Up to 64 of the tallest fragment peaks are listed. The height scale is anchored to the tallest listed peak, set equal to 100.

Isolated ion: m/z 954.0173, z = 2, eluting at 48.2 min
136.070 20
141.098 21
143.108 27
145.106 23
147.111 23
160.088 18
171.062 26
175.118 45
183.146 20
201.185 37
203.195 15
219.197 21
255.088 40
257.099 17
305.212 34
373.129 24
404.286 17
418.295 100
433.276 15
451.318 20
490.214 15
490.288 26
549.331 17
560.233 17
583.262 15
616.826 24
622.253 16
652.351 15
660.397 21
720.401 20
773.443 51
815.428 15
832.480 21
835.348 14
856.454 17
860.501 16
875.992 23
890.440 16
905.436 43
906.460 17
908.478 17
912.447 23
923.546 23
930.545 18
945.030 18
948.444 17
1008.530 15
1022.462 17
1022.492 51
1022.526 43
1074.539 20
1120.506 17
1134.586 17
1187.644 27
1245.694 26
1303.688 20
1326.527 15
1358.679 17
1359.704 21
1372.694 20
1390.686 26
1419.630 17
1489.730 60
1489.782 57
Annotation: 175.118 = y1+ | 305.212 = cleaved tag | 418.295 = b1+ | 549.331 = b2+ | 720.401 = b4+ | 773.443 = y7+ | 945.030 = precursor-H2O++ | 1074.539 = y9+ | 1134.586 = b7+ | 1187.644 = y10+ | 1358.679 = y12+ | 1489.730 = y13+
Interpretation: [+304.2054]-IMGNIWDASLVVER (0.90)
Formula: C78[13C]7H139N22[15N]O24S
Cleavages seen: 6 of 13
Residues whose order the peaks leave open: G3-N4, W6-D7, A8-E13

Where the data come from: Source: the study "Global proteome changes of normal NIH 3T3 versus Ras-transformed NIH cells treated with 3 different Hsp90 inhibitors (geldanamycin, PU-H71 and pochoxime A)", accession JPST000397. Sample organism: Mus musculus. Conditions of this sample: material: cultured fibroblast cells; time: 24 h treatment; medium: DMEM with 10% fetal bovine serum; mixed in run: normal NIH-3T3 and Ras-transformed NIH-3T3 cells treated with vehicle (DMSO), geldanamycin, PU-H71 or pochoxime A. Cleavage enzyme: trypsin. Which instrument? TripleTOF 5600.